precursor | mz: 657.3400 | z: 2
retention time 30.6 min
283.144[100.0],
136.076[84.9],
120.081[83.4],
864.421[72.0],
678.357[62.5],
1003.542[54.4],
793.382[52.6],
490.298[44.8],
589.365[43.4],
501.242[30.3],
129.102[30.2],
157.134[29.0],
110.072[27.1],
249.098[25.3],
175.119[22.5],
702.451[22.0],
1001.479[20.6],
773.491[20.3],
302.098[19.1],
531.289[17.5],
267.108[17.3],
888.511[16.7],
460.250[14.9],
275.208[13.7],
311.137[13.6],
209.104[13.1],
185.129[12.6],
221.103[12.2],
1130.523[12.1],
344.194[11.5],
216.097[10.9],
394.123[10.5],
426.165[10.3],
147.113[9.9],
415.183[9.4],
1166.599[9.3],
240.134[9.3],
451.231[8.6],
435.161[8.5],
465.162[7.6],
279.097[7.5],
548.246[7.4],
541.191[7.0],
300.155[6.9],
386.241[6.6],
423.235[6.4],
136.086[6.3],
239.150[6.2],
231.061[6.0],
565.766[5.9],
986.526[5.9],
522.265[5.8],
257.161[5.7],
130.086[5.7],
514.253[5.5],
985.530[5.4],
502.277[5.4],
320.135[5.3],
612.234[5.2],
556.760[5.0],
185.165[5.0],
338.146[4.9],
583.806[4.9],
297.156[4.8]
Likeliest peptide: FYDDAIVSQKK
Assignment confidence: near certain
PTMs: none
Precursor error: -0.7 ppm
Share of listed intensity explained: 60%
Protein match: U5 small nuclear ribonucleoprotein 200 kDa helicase (SNRNP200, O75643)
Neutral mass: 1312.665 Da
Residues the ladder does not order: S8-Q9
Ions assigned:
147.11 → y1
275.21 → y2
490.30 → y4
589.37 → y5
702.45 → y6
773.49 → y7
888.51 → y8
1003.54 → y9
502.28 → y9++
1166.60 → y10
583.81 → y10++
311.14 → b2
426.17 → b3
541.19 → b4
612.23 → b5
129.10 → y1-H2O
130.09 → y1-NH3
386.24 → y3-NH3
985.53 → y9-H2O
986.53 → y9-NH3
283.14 → a2
157.13 → AI-CO internal
185.13 → AI internal
216.10 → SQ internal
231.06 → DD internal
257.16 → QK internal
279.10 → YD internal
300.16 → DAI internal
302.10 → DDA internal
344.19 → SQK internal
394.12 → YDD internal
415.18 → DDAI internal
465.16 → YDDA internal
120.08 → imm F
136.08 → imm Y

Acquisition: This one is from Homo sapiens. The digesting enzyme was trypsin. Tandem mass spectra were obtained by HCD.